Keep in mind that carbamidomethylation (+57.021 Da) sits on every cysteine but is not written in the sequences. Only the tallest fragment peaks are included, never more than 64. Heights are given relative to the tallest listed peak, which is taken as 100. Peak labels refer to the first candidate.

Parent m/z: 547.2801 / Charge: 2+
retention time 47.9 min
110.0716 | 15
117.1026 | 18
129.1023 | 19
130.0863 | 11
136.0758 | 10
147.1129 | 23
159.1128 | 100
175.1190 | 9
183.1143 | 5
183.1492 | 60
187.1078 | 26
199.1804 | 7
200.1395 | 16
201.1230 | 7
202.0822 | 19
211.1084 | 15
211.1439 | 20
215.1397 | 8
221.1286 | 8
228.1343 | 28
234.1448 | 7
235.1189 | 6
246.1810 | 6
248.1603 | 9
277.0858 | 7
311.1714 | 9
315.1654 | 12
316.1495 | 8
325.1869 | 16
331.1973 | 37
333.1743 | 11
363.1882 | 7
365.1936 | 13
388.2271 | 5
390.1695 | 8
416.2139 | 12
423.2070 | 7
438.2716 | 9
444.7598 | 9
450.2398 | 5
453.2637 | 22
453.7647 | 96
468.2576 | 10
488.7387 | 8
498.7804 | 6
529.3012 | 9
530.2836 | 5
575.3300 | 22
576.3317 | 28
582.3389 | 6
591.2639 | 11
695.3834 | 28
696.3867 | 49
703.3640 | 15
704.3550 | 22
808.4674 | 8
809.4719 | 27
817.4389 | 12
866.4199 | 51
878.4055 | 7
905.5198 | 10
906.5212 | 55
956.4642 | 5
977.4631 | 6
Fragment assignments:
147.11  y1 +K
246.18  y2 +V
703.36  y7
866.42  y8 +Y
228.13  b2 +VQ
129.10  y1-H2O
130.09  y1-NH3
977.46  y9-NH3
488.74  y9-H2O++
211.11  b2-NH3
200.14  a2
136.08  immonium Y
Putative peptide: VQYGGDEVVK (confidence 90%)
Formula: C48H76N12O17 | Bonds covered: 4 of 9 | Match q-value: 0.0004 | Precursor neutral mass: 1092.546 Da | Order not fixed by the main ion series: V1-Q2, G4-V8

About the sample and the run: Digestion of the proteins employed trypsin. Fragmentation mode: HCD.